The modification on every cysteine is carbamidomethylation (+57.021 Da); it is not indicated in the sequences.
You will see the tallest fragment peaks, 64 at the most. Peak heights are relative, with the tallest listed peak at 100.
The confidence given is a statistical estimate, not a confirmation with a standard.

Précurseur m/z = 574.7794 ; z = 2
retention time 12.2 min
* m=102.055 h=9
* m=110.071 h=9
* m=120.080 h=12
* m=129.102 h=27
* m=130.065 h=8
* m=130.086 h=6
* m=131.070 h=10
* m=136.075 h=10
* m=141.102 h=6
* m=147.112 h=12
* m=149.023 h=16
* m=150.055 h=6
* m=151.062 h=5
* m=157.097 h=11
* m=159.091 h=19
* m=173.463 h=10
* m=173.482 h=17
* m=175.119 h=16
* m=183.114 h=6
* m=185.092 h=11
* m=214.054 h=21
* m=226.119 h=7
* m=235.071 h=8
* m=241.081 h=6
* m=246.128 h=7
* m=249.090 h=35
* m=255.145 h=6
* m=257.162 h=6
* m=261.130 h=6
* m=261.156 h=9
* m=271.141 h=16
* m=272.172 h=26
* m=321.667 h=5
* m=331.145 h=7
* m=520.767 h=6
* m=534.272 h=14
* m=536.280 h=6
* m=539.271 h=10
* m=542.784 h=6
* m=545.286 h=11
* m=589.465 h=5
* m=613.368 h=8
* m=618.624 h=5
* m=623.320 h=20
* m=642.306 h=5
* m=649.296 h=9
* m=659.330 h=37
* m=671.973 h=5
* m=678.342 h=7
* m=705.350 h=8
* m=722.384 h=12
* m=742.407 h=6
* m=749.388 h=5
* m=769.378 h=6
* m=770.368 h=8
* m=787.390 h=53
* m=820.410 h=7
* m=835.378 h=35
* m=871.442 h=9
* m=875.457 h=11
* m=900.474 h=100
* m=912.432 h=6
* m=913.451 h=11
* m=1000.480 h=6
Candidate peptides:
1. TM[Oxidation]LQNCLPR, probability 99%
Mods: oxidation on M2; Monoisotopic mass: 1147.5478 Da; Intensity explained: 38%; Bonds covered: 6 of 8; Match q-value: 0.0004; Observed mass: 1147.544 Da; Residues whose order the peaks leave open: T1-M2, C6-L7
Interpreted peaks:
* m=102.055 h=9 "n/a"
* m=110.071 h=9 "n/a"
* m=120.080 h=12 "n/a"
* m=129.102 h=27 "n/a"
* m=130.065 h=8 "n/a"
* m=130.086 h=6 "n/a"
* m=131.070 h=10 "n/a"
* m=136.075 h=10 "n/a"
* m=141.102 h=6 "n/a"
* m=147.112 h=12 "n/a"
* m=149.023 h=16 "n/a"
* m=150.055 h=6 "n/a"
* m=151.062 h=5 "n/a"
* m=157.097 h=11 "n/a"
* m=159.091 h=19 "n/a"
* m=173.463 h=10 "n/a"
* m=173.482 h=17 "n/a"
* m=175.119 h=16 "y1"
* m=183.114 h=6 "n/a"
* m=185.092 h=11 "b2-CH4SO"
* m=214.054 h=21 "n/a"
* m=226.119 h=7 "n/a"
* m=235.071 h=8 "n/a"
* m=241.081 h=6 "n/a"
* m=246.128 h=7 "n/a"
* m=249.090 h=35 "b2"
* m=255.145 h=6 "y2-NH3"
* m=257.162 h=6 "n/a"
* m=261.130 h=6 "n/a"
* m=261.156 h=9 "n/a"
* m=271.141 h=16 "n/a"
* m=272.172 h=26 "y2"
* m=321.667 h=5 "n/a"
* m=331.145 h=7 "n/a"
* m=520.767 h=6 "n/a"
* m=534.272 h=14 "n/a"
* m=536.280 h=6 "n/a"
* m=539.271 h=10 "n/a"
* m=542.784 h=6 "p-CH4SO++"
* m=545.286 h=11 "y4"
* m=589.465 h=5 "n/a"
* m=613.368 h=8 "n/a"
* m=618.624 h=5 "n/a"
* m=623.320 h=20 "n/a"
* m=642.306 h=5 "y5-NH3"
* m=649.296 h=9 "n/a"
* m=659.330 h=37 "y5"
* m=671.973 h=5 "n/a"
* m=678.342 h=7 "n/a"
* m=705.350 h=8 "n/a"
* m=722.384 h=12 "n/a"
* m=742.407 h=6 "n/a"
* m=749.388 h=5 "n/a"
* m=769.378 h=6 "n/a"
* m=770.368 h=8 "y6-NH3"
* m=787.390 h=53 "y6"
* m=820.410 h=7 "n/a"
* m=835.378 h=35 "n/a"
* m=871.442 h=9 "n/a"
* m=875.457 h=11 "n/a"
* m=900.474 h=100 "y7"
* m=912.432 h=6 "n/a"
* m=913.451 h=11 "n/a"
* m=1000.480 h=6 "n/a"

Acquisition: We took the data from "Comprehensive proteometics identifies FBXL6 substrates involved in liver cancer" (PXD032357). Sample species: Mus musculus. The study asks how FBXL6 overexpression in hepatocytes drives hepatocellular carcinoma by profiling ubiquitinated proteins. Liver tissues were compared: normal liver, tumour-adjacent tissue and HCC tumours from Fbxl6 LSL;Alb-Cre and Alb-Cre mice, with two replicates per tissue group. Peptides were produced with trypsin as the protease. The spectra come from Orbitrap Fusion, and fragmentation was by HCD.